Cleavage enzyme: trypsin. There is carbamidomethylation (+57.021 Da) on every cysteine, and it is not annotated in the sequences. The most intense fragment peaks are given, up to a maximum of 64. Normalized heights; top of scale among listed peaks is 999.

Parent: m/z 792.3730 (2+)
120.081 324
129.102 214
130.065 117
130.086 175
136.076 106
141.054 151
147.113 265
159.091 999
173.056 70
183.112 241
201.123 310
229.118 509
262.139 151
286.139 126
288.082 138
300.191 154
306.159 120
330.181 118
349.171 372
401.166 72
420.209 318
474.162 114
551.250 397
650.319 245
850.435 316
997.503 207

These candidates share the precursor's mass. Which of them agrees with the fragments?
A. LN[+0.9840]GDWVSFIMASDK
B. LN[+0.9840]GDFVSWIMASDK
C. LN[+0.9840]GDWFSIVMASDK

Choose C, LN[+0.9840]GDWFSIVMASDK. Matched fragment ions of the b and y series: 9 for A, 8 for B and 11 for C.

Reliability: secure, 98%
Explained peaks:
120.081  Imm-F
129.102  y_1-H2O
130.086  y_1-NH3
147.113  y_1
159.091  Imm-W
173.056  internal N[+0.9840]G
201.123  a_2
229.118  b_2
262.139  y_2
286.139  b_3
288.082  internal N[+0.9840]GD
300.191  internal SIV
349.171  y_3
401.166  b_4
420.209  y_4
474.162  internal N[+0.9840]GDW
551.250  y_5
650.319  y_6
850.435  y_8
997.503  y_9